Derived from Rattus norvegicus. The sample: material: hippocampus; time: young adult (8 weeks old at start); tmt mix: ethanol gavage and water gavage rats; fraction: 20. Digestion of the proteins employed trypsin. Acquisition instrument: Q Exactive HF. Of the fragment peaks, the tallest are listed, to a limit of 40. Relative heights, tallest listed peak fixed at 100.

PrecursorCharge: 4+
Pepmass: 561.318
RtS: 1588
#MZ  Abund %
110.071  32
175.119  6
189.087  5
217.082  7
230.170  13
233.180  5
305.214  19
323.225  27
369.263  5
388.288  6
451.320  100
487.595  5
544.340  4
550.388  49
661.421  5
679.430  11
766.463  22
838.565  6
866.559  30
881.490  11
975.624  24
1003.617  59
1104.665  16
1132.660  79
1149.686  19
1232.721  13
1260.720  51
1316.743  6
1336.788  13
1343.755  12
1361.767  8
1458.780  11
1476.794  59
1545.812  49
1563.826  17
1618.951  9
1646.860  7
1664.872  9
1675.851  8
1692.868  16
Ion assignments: y1 451.320; y2 550.388; y3 679.430; y4 766.463; y5 881.490; b1^2 369.263; b2 866.559; b3 1003.617; b4 1132.660; b5 1260.720; b6 1361.767; b7 1476.794; b8 1563.826; b9 1692.868; y3-H2O 661.421; b6-H2O 1343.755; b7-H2O 1458.780; b8-H2O 1545.812; b9-NH3 1675.851; a2 838.565; a3 975.624; a4 1104.665; a5 1232.721; a9 1664.872; internal TD-CO 189.087; internal TD 217.082; Imm-H 110.071; cleaved tag 305.214
Candidates, best first:
* (tmtpro)-K(tmtpro)EHEQTDSEVK(tmtpro) (confidence 0.99)
PTMs: a TMTpro tag on the N-terminus, a TMTpro tag on K1 and a TMTpro tag on K11 | Chemical formula: C78[13C]21H163N19[15N]6O32 | Share of listed intensity explained: 86% | Backbone bonds with an ion: 10 of 10 | Neutral mass: 2241.243 Da | Residues the ladder does not order: none